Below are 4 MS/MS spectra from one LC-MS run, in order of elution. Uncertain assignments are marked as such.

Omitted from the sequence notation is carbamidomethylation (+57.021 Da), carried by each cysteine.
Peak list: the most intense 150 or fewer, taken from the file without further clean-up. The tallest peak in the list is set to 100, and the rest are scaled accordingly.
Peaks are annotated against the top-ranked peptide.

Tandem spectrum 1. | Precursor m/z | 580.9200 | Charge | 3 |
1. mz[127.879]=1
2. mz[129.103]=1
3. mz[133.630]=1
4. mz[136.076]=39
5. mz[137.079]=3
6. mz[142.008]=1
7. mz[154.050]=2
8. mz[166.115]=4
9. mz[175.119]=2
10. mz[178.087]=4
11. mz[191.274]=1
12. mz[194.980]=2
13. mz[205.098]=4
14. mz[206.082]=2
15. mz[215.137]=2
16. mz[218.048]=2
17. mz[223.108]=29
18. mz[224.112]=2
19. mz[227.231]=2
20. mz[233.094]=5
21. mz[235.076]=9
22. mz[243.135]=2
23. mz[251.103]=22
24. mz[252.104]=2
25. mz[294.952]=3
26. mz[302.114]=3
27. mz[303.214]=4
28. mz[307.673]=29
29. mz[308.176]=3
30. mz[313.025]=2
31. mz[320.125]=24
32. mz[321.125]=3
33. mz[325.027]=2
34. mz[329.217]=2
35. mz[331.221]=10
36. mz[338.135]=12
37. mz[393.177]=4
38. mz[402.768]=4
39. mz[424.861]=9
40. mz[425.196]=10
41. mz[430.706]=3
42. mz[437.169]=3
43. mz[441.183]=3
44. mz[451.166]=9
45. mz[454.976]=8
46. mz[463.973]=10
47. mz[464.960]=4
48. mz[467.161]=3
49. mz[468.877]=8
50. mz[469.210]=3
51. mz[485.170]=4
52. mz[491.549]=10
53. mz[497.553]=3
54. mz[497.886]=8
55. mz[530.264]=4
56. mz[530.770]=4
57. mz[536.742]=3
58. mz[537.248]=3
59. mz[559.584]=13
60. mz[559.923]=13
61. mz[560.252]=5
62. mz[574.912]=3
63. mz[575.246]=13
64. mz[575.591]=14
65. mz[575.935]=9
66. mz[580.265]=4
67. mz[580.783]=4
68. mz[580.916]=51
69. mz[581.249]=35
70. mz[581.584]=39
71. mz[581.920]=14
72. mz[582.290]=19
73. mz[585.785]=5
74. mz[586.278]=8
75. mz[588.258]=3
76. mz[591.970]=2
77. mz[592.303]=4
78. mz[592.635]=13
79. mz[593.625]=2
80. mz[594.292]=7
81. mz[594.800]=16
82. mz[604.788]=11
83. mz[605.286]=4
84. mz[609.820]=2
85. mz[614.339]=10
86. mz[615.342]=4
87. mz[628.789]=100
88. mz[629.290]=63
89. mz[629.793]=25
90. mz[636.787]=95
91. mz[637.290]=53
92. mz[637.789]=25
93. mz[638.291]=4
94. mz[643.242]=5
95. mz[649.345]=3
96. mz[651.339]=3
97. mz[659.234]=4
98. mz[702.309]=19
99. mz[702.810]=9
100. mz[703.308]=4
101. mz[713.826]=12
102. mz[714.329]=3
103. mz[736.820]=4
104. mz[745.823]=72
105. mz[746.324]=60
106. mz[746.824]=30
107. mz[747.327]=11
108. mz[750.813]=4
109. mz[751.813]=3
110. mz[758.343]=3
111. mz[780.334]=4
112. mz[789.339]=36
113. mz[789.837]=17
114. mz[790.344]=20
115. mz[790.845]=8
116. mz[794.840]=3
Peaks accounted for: 175.119 is y1 +R, 331.221 is y2 +R, 166.115 is y2(2+), 614.339 is y5 +PAD, 307.673 is y5(2+), 430.706 is y7(2+) +MD, 536.742 is y9(2+) +PD, 628.789 is y11(2+) +PS, 702.309 is y12(2+) +M[+15.9949], 745.823 is y13(2+) +S, 497.553 is y13(3+), 789.339 is y14(2+) +S, 251.103 is b2 +YS, 338.135 is b3 +S, 485.170 is b4 +M[+15.9949], 713.826 is y13-CH4SO(2+), 736.820 is y13-H2O(2+), 780.334 is y14-H2O(2+), 233.094 is b2-H2O, 320.125 is b3-H2O, 467.161 is b4-H2O, 223.108 is a2, 559.584 is precursor-CH4SO(3+), 574.912 is precursor-H2O(3+), 575.246 is precursor-NH3(3+), 580.916 is precursor(3+), 235.076 is internal SM[+15.9949], 643.242 is internal PSPDMD, 136.076 is Y immonium, 137.079 is Y immonium isotope, 224.112 is a2 isotope, 308.176 is y5(2+) isotope, 321.125 is b3-H2O isotope, 537.248 is y9(2+) isotope, 559.923 is precursor-CH4SO(3+) isotope, 581.249 is precursor(3+) isotope, 581.584 is precursor(3+) 2nd isotope, 581.920 is precursor(3+) 3rd isotope, 615.342 is y5 isotope, 629.290 is y11(2+) isotope, 629.793 is y11(2+) 2nd isotope, 702.810 is y12(2+) isotope, 703.308 is y12(2+) 2nd isotope, 714.329 is y13-CH4SO(2+) isotope, 746.324 is y13(2+) isotope, 746.824 is y13(2+) 2nd isotope, 747.327 is y13(2+) 3rd isotope, 789.837 is y14(2+) isotope, 790.344 is y14(2+) 2nd isotope, 790.845 is y14(2+) 3rd isotope
Top candidate: YSSM[+15.9949]PSPDMDPADRR
Confidence: medium
Other contenders: YSSMPSPDM[+15.9949]DPADRR - very low
These differ only in where the modification sits.

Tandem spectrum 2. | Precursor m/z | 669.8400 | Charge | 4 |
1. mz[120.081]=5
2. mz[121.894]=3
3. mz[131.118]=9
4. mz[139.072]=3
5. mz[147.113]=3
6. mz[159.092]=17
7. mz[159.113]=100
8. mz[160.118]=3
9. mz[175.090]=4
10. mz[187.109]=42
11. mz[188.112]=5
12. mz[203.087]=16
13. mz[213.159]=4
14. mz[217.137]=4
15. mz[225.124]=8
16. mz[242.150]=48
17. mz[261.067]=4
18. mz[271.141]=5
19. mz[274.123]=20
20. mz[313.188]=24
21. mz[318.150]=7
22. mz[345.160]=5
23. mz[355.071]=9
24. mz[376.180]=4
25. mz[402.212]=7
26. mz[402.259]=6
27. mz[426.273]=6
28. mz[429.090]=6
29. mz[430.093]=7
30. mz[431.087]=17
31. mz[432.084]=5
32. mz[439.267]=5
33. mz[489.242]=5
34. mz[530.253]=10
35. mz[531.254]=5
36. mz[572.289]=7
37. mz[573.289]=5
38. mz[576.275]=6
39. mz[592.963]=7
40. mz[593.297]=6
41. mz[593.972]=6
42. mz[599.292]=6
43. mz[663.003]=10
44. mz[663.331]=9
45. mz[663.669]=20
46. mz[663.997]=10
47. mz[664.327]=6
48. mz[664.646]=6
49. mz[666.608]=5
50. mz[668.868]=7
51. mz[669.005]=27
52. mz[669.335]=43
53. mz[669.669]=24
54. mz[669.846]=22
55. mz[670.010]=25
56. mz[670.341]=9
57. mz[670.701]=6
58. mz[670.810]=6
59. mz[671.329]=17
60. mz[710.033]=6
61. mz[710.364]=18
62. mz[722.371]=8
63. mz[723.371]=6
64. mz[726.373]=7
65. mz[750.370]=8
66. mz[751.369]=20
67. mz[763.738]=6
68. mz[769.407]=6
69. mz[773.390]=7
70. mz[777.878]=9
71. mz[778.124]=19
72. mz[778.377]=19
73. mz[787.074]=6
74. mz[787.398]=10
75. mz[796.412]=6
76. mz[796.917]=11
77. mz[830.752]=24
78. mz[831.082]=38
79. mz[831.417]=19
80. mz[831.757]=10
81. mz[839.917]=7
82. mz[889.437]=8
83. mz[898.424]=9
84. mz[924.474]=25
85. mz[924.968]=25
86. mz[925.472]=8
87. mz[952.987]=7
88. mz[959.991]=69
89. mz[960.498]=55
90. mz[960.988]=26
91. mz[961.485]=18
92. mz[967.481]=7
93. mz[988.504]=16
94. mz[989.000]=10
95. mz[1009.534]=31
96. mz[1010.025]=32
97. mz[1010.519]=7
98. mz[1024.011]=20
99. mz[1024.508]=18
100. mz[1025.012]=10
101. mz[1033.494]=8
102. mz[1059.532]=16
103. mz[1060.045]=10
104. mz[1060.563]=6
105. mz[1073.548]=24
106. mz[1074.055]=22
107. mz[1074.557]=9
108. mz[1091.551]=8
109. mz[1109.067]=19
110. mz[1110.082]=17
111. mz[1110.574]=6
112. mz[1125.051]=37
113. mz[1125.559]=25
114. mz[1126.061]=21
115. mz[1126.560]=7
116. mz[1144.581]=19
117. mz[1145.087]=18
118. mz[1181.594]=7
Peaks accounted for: 924.474 is y17(2+), 959.991 is y18(2+) +A, 1009.534 is y19(2+) +V, 1073.548 is y20(2+) +Q, 1109.067 is y21(2+) +A, 1144.581 is y22(2+) +A, 187.109 is b2 +SV, 318.150 is b3 +M, 773.390 is y14-NH3(2+), 159.113 is a2, 669.846 is precursor(4+), 242.150 is internal AGL, 271.141 is internal AAQ, 274.123 is internal MAA, 345.160 is internal MAAA, 160.118 is a2 isotope, 188.112 is b2 isotope, 924.968 is y17(2+) isotope, 925.472 is y17(2+) 2nd isotope, 960.498 is y18(2+) isotope, 1074.055 is y20(2+) isotope, 1074.557 is y20(2+) 2nd isotope, 1145.087 is y22(2+) isotope
Top candidate: SVMAAAQVAGLN[+0.9840]CLRLMNETTAVALA
Confidence: low
Other contenders: SVMAAAQVAGLNCLRLMN[+0.9840]ETTAVALA - low
These differ only in where the modification sits.

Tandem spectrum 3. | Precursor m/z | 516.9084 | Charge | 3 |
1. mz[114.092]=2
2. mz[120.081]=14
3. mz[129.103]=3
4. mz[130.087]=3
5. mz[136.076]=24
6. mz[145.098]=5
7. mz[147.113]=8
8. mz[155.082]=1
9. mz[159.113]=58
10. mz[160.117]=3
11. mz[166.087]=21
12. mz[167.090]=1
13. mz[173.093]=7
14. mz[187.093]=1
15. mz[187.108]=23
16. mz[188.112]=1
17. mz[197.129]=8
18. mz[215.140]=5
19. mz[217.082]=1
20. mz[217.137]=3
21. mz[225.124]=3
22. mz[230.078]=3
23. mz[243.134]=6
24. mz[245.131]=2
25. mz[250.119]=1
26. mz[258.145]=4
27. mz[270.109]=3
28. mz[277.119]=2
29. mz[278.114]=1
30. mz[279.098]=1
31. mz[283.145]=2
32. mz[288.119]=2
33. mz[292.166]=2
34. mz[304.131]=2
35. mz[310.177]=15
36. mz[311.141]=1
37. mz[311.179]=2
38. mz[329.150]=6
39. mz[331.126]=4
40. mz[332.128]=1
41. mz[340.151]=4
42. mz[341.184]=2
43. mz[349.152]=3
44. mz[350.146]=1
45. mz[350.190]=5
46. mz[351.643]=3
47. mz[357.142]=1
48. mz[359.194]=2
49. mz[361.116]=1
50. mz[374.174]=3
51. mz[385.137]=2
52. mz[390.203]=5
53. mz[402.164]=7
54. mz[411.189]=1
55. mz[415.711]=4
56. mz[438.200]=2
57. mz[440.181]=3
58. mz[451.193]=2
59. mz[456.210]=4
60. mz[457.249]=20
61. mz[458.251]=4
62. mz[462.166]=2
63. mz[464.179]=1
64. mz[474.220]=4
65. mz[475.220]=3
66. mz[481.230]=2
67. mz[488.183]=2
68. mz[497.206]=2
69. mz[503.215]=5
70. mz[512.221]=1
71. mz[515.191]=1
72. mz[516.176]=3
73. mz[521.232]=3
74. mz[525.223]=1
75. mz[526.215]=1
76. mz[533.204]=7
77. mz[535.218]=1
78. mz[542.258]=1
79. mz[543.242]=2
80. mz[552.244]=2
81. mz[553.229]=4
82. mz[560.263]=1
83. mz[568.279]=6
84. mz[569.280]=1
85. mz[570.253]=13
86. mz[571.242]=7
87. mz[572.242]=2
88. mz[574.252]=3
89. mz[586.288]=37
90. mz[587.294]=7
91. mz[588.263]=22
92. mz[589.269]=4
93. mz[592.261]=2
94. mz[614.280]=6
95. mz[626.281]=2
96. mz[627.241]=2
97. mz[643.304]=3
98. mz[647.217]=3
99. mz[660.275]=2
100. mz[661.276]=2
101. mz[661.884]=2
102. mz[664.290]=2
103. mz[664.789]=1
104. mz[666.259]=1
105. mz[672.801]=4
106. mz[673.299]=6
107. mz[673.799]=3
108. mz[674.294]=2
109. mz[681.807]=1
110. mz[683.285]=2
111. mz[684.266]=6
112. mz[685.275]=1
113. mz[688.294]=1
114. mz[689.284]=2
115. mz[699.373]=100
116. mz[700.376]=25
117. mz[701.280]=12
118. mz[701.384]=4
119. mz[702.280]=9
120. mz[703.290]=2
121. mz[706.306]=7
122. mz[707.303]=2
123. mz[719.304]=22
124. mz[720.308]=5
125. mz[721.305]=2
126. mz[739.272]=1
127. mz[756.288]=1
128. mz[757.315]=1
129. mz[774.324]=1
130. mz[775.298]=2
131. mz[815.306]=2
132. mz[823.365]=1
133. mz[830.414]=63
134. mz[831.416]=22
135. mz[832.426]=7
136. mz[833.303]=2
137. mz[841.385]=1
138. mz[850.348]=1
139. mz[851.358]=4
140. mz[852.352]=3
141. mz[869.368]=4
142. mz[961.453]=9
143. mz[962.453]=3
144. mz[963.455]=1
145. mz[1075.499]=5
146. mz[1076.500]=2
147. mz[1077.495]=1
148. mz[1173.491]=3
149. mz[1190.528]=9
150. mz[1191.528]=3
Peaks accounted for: 147.113 is y1 +K, 310.177 is y2 +Y, 457.249 is y3 +F, 586.288 is y4 +E, 699.373 is y5 +L, 350.190 is y5(2+), 830.414 is y6 +M, 415.711 is y6(2+), 961.453 is y7 +M, 481.230 is y7(2+), 1075.499 is y8 +N, 1190.528 is y9 +D, 681.807 is y11(2+) +AT, 187.108 is b2 +SV, 258.145 is b3 +A, 359.194 is b4 +T, 474.220 is b5 +D, 588.263 is b6 +N, 719.304 is b7 +M, 850.348 is b8 +M, 129.103 is y1-H2O, 130.087 is y1-NH3, 292.166 is y2-H2O, 568.279 is y4-H2O, 1173.491 is y9-NH3, 672.801 is y11-H2O(2+), 673.299 is y11-NH3(2+), 341.184 is b4-H2O, 456.210 is b5-H2O, 570.253 is b6-H2O, 571.242 is b6-NH3, 159.113 is a2, 145.098 is internal AT-CO, 155.082 is internal AT-H2O, 173.093 is internal AT, 215.140 is internal LE-CO, 217.082 is internal TD, 217.137 is internal ML-CO, 225.124 is internal LE-H2O, 230.078 is internal DN, 243.134 is internal LE, 245.131 is internal ML, 270.109 is internal ATD-H2O, 277.119 is internal EF, 283.145 is internal FY-CO, 288.119 is internal ATD, 311.141 is internal FY, 331.126 is internal TDN, 361.116 is internal DNM, 374.174 is internal MLE, 390.203 is internal LEF, 402.164 is internal ATDN, 440.181 is internal EFY, 462.166 is internal TDNM, 120.081 is F immonium, 136.076 is Y immonium, 160.117 is a2 isotope, 188.112 is b2 isotope, 311.179 is y2 isotope, 332.128 is internal TDN isotope, 458.251 is y3 isotope, 569.280 is y4-H2O isotope, 572.242 is b6-NH3 isotope, 587.294 is y4 isotope, 589.269 is b6 isotope, 673.799 is y11-NH3(2+) isotope, 700.376 is y5 isotope, 701.384 is y5 2nd isotope, 720.308 is b7 isotope, 721.305 is b7 2nd isotope, 831.416 is y6 isotope, 832.426 is y6 2nd isotope, 962.453 is y7 isotope, 963.455 is y7 2nd isotope, 1076.500 is y8 isotope, 1077.495 is y8 2nd isotope, 1191.528 is y9 isotope
Top candidate: SVATDNMMLEFYK
Confidence: high

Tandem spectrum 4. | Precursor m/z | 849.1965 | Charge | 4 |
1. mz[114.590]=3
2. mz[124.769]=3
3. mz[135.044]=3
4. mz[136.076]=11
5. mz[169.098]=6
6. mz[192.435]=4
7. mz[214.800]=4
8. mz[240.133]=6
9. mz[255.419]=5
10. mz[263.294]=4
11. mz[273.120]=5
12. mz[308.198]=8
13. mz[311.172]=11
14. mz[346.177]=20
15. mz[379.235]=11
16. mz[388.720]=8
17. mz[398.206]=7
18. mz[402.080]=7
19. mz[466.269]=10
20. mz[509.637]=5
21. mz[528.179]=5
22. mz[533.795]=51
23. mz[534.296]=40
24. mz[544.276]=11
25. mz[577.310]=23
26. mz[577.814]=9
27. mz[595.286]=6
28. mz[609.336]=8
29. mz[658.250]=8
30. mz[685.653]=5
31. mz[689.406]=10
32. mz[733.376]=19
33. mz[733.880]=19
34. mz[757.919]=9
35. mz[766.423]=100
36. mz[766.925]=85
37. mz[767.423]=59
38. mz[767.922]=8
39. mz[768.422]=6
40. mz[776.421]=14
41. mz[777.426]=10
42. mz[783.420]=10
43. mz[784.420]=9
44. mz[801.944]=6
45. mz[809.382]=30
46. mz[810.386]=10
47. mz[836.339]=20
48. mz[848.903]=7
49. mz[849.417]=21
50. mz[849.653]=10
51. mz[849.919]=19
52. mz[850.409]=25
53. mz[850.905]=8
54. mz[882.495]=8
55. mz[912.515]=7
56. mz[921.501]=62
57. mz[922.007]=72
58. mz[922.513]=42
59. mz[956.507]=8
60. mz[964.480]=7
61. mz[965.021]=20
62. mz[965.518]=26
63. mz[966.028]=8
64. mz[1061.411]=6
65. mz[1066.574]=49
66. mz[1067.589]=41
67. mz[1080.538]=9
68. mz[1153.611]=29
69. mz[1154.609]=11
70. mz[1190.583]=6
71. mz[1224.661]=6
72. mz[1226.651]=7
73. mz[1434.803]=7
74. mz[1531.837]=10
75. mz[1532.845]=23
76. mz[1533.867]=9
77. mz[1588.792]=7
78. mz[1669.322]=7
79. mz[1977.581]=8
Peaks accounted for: 783.420 is y7, 882.495 is y8 +V, 1066.574 is y10 +PS, 533.795 is y10(2+), 1153.611 is y11 +S, 577.310 is y11(2+), 1224.661 is y12 +A, 1434.803 is y14 +PL, 1531.837 is y15 +P, 766.423 is y15(2+), 801.944 is y16(2+) +A, 921.501 is y19(2+) +PAA, 965.021 is y20(2+) +S, 809.382 is b7, 1080.538 is b10 +SLA, 757.919 is y15-NH3(2+), 956.507 is y20-NH3(2+), 1588.792 is y32-NH3(2+), 346.177 is b3-H2O, 169.098 is internal PA, 240.133 is internal PAA, 273.120 is internal SGQ, 308.198 is internal PPL, 311.172 is internal PAAA, 379.235 is internal APPL, 466.269 is internal PPLAS, 136.076 is Y immonium, 534.296 is y10(2+) isotope, 577.814 is y11(2+) isotope, 766.925 is y15(2+) isotope, 767.423 is y15(2+) 2nd isotope, 767.922 is y15(2+) 3rd isotope, 784.420 is y7 isotope, 810.386 is b7 isotope, 922.007 is y19(2+) isotope, 922.513 is y19(2+) 2nd isotope, 965.518 is y20(2+) isotope, 966.028 is y20(2+) 2nd isotope, 1154.609 is y11 isotope
Top candidate: LSYPQGYSLASGQLSPAAAPPLASPSVFTSTLSK
Confidence: fairly high

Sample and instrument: The material is from Homo sapiens. Fragmentation was done with HCD.